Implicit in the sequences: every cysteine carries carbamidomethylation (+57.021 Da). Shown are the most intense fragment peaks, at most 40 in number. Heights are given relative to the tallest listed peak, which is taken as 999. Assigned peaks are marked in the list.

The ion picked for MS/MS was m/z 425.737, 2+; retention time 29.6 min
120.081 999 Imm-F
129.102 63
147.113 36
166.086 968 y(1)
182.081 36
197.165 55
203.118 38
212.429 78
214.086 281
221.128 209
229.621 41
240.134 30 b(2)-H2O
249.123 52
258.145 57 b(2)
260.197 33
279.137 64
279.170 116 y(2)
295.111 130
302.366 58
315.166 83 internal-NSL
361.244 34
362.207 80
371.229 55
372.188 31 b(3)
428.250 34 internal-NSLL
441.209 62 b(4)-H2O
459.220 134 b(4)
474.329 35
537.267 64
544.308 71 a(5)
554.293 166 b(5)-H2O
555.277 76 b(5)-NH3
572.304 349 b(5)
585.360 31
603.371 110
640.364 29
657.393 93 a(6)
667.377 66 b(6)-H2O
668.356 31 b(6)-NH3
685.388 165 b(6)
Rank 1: KENSLLF (very high)
Elemental formula: C39H63N9O12
Monoisotopic mass: 849.4596 Da
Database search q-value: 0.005
Termini: one end was not made by the enzyme
Order taken from the database: K1-E2

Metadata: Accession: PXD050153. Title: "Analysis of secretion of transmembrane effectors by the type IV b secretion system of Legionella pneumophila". Source species: Legionella pneumophila. Proteolytic enzyme: trypsin. Mass spectrometer Q Exactive, fragmentation HCD.